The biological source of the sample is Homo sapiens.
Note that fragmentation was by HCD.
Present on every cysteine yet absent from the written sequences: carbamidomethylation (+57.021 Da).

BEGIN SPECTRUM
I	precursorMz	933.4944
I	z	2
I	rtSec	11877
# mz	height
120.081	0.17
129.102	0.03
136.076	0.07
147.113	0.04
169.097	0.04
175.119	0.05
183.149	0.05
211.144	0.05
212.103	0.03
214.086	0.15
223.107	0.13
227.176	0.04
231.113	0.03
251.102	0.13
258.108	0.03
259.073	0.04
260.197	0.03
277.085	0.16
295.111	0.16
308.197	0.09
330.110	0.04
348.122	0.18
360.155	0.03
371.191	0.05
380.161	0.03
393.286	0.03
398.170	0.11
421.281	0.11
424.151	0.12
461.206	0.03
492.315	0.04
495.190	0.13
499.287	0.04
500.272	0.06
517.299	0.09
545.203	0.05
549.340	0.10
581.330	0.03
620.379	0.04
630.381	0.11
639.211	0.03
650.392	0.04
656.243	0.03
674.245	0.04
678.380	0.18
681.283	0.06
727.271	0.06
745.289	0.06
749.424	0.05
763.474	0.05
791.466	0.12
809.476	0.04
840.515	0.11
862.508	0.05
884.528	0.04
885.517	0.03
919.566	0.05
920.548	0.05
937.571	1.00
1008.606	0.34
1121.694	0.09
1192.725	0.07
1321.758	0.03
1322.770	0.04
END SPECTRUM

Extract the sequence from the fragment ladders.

From precursor m/z 933.4944 and charge 2+, the neutral mass comes to 1864.974 Da.

y ladder, read from the C-terminal end, beginning with water plus a proton (19.018):
y1 147.113: +128.095 = K
y2 260.197: +113.084 = L/I
y4 517.299: +257.102 = possibly A + W, or C(+57.02) + P, or E + Q
y5 630.381: +113.082 = L/I
y7 840.515: +210.134 = possibly L/I + P
y8 937.571: +97.056 = P
y9 1008.606: +71.035 = A
y10 1121.694: +113.088 = L/I
y11 1192.725: +71.031 = A
y12 1321.758: +129.033 = E
Gap between the last y ion and the whole peptide (MH+): 544.22 = a gap (residues unknown)

Stepping through the b ions from the N-terminus, beginning from a proton (1.007):
b2 251.102: +250.095 = possibly S + Y
b3 398.170: +147.068 = F
b4 545.203: +147.033 = M(+15.99)
b5 674.245: +129.042 = E
b6 745.289: +71.044 = A

The steps fix [250.095 Da]FM[Oxidation]EALAP[210.134 Da]L[257.102 Da]LK, where a mass stands for residues that they leave open. Read L as L or I.

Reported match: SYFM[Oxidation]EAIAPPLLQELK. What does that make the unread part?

SY accounts for the 250.095 gap (calc. 250.095).
PL accounts for the 210.134 gap (calc. 210.137).
QE accounts for the 257.102 gap (calc. 257.101).
The peptide's calculated mass is 1864.964 Da.

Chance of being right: 0.99
What each peak is: 120.081 (Imm-F), 129.102 (y1-H2O), 136.076 (Imm-Y), 147.113 (y1), 169.097 (internal AP), 183.149 (internal PL-CO), 211.144 (internal PL), 223.107 (a2), 227.176 (internal LL), 251.102 (b2), 258.108 (internal QE), 259.073 (internal M[Oxidation]E-H2O), 260.197 (y2), 277.085 (internal M[Oxidation]E), 295.111 (internal FM[Oxidation]), 308.197 (internal PPL), 330.110 (internal M[Oxidation]EA-H2O), 348.122 (internal M[Oxidation]EA), 371.191 (internal LQE), 380.161 (b3-H2O), 398.170 (b3), 421.281 (internal PPLL), 424.151 (internal FM[Oxidation]E), 461.206 (internal M[Oxidation]EAI), 495.190 (internal FM[Oxidation]EA), 499.287 (y4-H2O), 500.272 (y4-NH3), 517.299 (y4), 545.203 (b4), 549.340 (internal PPLLQ), 581.330 (internal PLLQE), 630.381 (y5), 656.243 (b5-H2O), 674.245 (b5), 678.380 (internal PPLLQE), 681.283 (b6-CH4SO), 727.271 (b6-H2O), 745.289 (b6), 840.515 (y7), 919.566 (y8-H2O), 920.548 (y8-NH3), 937.571 (y8), 1008.606 (y9), 1121.694 (y10), 1192.725 (y11), 1321.758 (y12), 1322.770 (y12 isotope)